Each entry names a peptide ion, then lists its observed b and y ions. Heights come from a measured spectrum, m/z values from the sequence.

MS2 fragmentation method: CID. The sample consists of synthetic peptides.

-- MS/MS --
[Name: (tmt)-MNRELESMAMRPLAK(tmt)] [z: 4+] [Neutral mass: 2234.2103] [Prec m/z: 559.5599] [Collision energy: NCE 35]
Product m/z,norm. int. %,ion
271.855,3,y5^3+
315.535,3,y6^3+
316.181,12,b3^2+
329.228,12,y4^2+
361.211,6,b1
376.276,53,y1
380.702,12,b4^2+
407.279,6,y5^2+
411.905,3,y9^3+
437.244,9,b5^2+
447.313,47,y2
472.799,21,y6^2+
475.254,12,b2
492.614,9,y11^3+
501.766,32,b6^2+
508.318,29,y7^2+
535.628,12,y12^3+
545.282,59,b7^2+
573.838,26,y8^2+
587.662,12,y13^3+
596.976,9,b13^3+
610.802,18,b8^2+
617.354,100,y9^2+
620.655,26,b14^3+
625.676,15,y14^3+
631.355,6,b3
646.320,50,b9^2+
657.450,97,y4
681.875,29,y10^2+
711.841,32,b10^2+
738.417,26,y11^2+
760.397,15,b4
789.891,6,b11^2+
802.939,21,y12^2+

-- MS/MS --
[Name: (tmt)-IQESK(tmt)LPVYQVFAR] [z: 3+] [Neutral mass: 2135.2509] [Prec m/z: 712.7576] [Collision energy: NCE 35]
Product m/z,norm. int. %,ion
343.254,16,b1
393.224,2,y3
471.313,12,b2
490.272,2,y8^2+
492.293,5,y4
522.826,58,b5^2+
579.368,100,b6^2+
600.355,22,b3
620.352,7,y5
627.895,7,b7^2+
677.429,59,b8^2+
687.387,6,b4
725.443,5,y10^2+
758.961,27,b9^2+
768.959,67,y11^2+
783.415,19,y6
822.990,44,b10^2+
833.480,17,y12^2+
872.524,54,b11^2+
882.483,5,y7
897.509,71,y13^2+
946.058,24,b12^2+
979.536,86,y8
981.577,44,b13^2+
1044.645,3,b5
1092.620,14,y9
1157.729,5,b6

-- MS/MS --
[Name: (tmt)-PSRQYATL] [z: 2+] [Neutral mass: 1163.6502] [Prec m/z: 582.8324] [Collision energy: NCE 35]
Product m/z,norm. int. %,ion
233.150,14,y2
304.187,1,y3
327.223,1,b1
349.711,11,b4^2+
376.208,1,y6^2+
414.255,3,b2
431.243,38,b5^2+
467.250,100,y4
517.285,89,b7^2+
570.356,4,b3
698.415,10,b4
861.478,13,b5
932.515,32,b6
1033.563,6,b7

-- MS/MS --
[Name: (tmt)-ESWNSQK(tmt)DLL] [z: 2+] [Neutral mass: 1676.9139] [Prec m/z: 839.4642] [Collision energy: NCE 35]
Product m/z,norm. int. %,ion
359.213,8,b1
360.213,2,y3
446.245,5,b2
632.324,3,b3
659.861,8,b7^2+
660.361,8,y9^2+
717.471,100,y4
746.367,7,b4
773.917,39,b9^2+
845.529,1,y5
932.561,7,y6
961.458,4,b6
1046.604,7,y7
1232.684,4,y8
1319.716,8,y9

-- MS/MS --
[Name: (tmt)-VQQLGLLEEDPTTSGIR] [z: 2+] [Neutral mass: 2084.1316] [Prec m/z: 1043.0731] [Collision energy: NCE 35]
Product m/z,norm. int. %,ion
329.239,3,b1
345.224,4,y3
432.257,1,y4
457.297,5,b2
488.241,2,y9^2+
533.304,1,y5
585.356,9,b3
634.352,2,y6
698.440,9,b4
731.405,100,y7
755.461,5,b5
846.432,5,y8
868.545,13,b6
975.474,16,y9
981.629,9,b7
1104.517,4,y10
1110.672,7,b8
1217.601,4,y11
1239.715,9,b9
1330.685,2,y12
1354.742,72,b10
1387.706,10,y13
1500.790,3,y14
1628.849,3,y15
1740.922,3,b14
1756.908,2,y16
1911.027,2,b16

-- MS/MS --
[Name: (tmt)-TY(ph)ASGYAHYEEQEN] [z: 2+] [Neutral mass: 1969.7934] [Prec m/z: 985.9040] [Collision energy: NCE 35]
Product m/z,norm. int. %,ion
331.218,2,b1
390.162,1,y3
474.688,4,y7^2+
510.207,2,y8^2+
519.205,3,y4
574.248,4,b2
580.752,5,b8^2+
591.739,3,y9^2+
620.249,3,y10^2+
645.285,6,b3
648.247,3,y5
662.284,12,b9^2+
663.765,4,y11^2+
699.284,8,y12^2+
726.805,21,b10^2+
732.317,8,b4
789.338,4,b5
791.327,32,b11^2+
811.310,11,y6
820.799,12,y13^2+
855.356,50,b12^2+
919.877,100,b13^2+
948.369,10,y7
952.401,29,b6
1019.406,7,y8
1023.439,25,b7
1160.498,17,b8
1182.470,2,y9
1239.491,6,y10
1323.561,18,b9
1326.523,3,y11
1452.603,6,b10
1581.646,12,b11

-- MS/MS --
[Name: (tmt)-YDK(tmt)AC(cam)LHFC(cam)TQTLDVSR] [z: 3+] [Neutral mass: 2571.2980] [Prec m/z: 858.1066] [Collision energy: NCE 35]
Product m/z,norm. int. %,ion
345.693,20,y6^2+
361.219,23,y3
433.263,7,b3^2+
460.246,7,y8^2+
476.246,7,y4
508.260,27,b2
540.261,17,y9^2+
548.797,30,b5^2+
589.330,10,y5
605.339,23,b6^2+
613.795,7,y10^2+
673.868,60,b7^2+
682.325,17,y11^2+
690.378,13,y6
738.867,13,y12^2+
747.402,30,b8^2+
818.437,20,y7
827.418,53,b9^2+
919.484,20,y8
936.555,7,b4
941.971,10,b11^2+
992.495,10,b12^2+
1033.030,40,y15^2+
1049.037,10,b13^2+
1079.515,33,y9
1090.543,13,y16^2+
1096.586,10,b5
1106.550,50,b14^2+
1156.084,3,b15^2+
1199.600,27,b16^2+
1209.670,100,b6
1226.583,37,y10
1346.729,3,b7
1363.642,10,y11
1476.726,3,y12

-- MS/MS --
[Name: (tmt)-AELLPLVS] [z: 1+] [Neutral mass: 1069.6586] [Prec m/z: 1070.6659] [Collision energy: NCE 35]
Product m/z,norm. int. %,ion
430.250,25,b2
543.334,45,b3
656.418,100,b4
753.471,5,b5
866.555,32,b6
965.623,75,b7

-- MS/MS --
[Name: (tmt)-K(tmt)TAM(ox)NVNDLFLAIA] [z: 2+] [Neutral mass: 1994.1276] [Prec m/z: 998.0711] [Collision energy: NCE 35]
Product m/z,norm. int. %,ion
674.868,19,b8^2+
731.410,16,b9^2+
804.945,27,b10^2+
861.487,31,b11^2+
897.005,100,b12^2+
953.547,34,b13^2+
1119.660,1,b6
1348.729,1,b8
1461.814,1,b9

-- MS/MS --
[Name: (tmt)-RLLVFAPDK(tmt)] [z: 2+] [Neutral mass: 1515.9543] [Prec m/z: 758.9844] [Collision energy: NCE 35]
Product m/z,norm. int. %,ion
330.200,1,y4^2+
376.276,88,y1
386.271,7,b1
429.792,2,b5^2+
465.310,2,b6^2+
491.303,3,y2
499.355,2,b2
513.837,1,b7^2+
566.352,1,y8^2+
571.350,22,b8^2+
588.355,31,y3
612.439,6,b3
659.393,16,y4
711.508,9,b4
806.461,15,y5
858.576,11,b5
905.529,8,y6
929.613,21,b6
1018.613,6,y7
1026.666,2,b7
1131.698,13,y8
1141.693,100,b8

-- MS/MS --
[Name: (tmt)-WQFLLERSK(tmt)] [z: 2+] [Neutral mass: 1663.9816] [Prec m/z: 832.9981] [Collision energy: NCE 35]
Product m/z,norm. int. %,ion
376.276,36,y1
416.250,49,b1
463.308,41,y2
487.813,2,y6^2+
544.308,66,b2
561.348,10,y7^2+
601.848,33,b7^2+
619.409,100,y3
625.377,9,y8^2+
645.364,17,b8^2+
691.377,65,b3
748.451,32,y4
804.461,93,b4
861.536,49,y5
917.545,51,b5
974.620,47,y6
1046.587,87,b6
1121.688,69,y7
1202.688,18,b7
1249.747,69,y8
1289.720,11,b8

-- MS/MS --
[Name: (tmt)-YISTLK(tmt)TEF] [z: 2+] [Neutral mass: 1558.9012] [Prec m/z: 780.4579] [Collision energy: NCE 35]
Product m/z,norm. int. %,ion
393.234,25,b1
506.318,17,b2
527.803,1,y7^2+
582.873,32,b6^2+
584.345,2,y8^2+
593.350,8,b3
633.397,23,b7^2+
694.397,8,b4
697.918,100,b8^2+
753.434,16,y4
807.481,7,b5
866.518,7,y5
967.566,8,y6
1054.598,33,y7
1167.682,21,y8

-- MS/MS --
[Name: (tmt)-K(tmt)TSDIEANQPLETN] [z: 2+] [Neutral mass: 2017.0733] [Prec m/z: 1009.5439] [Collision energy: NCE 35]
Product m/z,norm. int. %,ion
573.288,23,y5
587.428,5,b1
602.353,4,b7^2+
659.374,10,b8^2+
688.476,2,b2
701.346,4,y6
723.404,97,b9^2+
771.930,13,b10^2+
775.508,2,b3
815.389,2,y7
828.472,24,b11^2+
886.427,2,y8
890.535,44,b4
892.993,100,b12^2+
943.517,23,b13^2+
1128.553,3,y10
1132.661,23,b6
1203.698,17,b7
1317.741,23,b8
1445.800,75,b9
1655.937,1,b11

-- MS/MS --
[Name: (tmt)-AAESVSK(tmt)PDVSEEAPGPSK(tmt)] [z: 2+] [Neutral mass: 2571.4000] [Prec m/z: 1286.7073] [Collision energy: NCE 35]
Product m/z,norm. int. %,ion
372.244,2,b2
376.276,5,y1
463.308,2,y2
501.287,7,b3
560.361,16,y3
588.319,10,b4
617.382,11,y4
672.382,4,b9^2+
687.387,10,b5
714.435,100,y5
765.432,3,b11^2+
774.419,7,b6
785.472,31,y6
829.954,1,b12^2+
894.475,4,b13^2+
900.001,2,y13^2+
914.514,12,y7
929.994,6,b14^2+
943.517,7,y14^2+
993.051,1,y15^2+
1007.031,3,b16^2+
1036.567,11,y16^2+
1043.557,8,y8
1099.073,3,b18^2+
1101.089,5,y17^2+
1130.589,21,y9
1131.677,61,b7
1136.607,14,y18^2+
1228.730,4,b8
1229.657,47,y10
1343.757,53,b9
1344.684,25,y11
1441.737,69,y12
1442.826,43,b10
1529.858,5,b11
1658.900,15,b12
1787.943,29,b13
1798.995,5,y13
1858.980,64,b14
1886.027,14,y14
1956.033,2,b15
1985.096,2,y15